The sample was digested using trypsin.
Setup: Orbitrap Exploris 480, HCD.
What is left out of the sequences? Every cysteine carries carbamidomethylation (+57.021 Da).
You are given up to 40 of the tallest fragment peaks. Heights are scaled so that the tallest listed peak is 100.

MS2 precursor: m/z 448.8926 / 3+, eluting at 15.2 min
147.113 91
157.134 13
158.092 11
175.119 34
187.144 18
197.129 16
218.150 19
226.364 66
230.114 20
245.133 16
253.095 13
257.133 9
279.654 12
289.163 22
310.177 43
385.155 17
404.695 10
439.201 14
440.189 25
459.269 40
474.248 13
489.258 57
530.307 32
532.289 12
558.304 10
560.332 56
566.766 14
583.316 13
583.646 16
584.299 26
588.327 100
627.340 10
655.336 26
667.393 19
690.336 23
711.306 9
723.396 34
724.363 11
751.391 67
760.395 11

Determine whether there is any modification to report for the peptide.
Modifications to report: none.

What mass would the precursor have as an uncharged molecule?
In daltons, 1343.656, from (m/z − 1.00728) × 3.

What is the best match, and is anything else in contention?
RPVCAACAGLGGR [high, 99%]

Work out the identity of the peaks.
175.119 -> y1 | 289.163 -> y3 | 459.269 -> y5 | 530.307 -> y6 | 690.336 -> y7 | 257.133 -> b4(2+) | 584.299 -> b5 | 655.336 -> b6 | 158.092 -> y1-17 | 627.340 -> a6

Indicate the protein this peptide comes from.
B box and SPRY domain-containing protein (BSPRY, Q5W0U4), residues 38 to 50.

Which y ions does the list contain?
y1, y3, y5, y6 and y7.

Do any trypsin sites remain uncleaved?
No missed sites.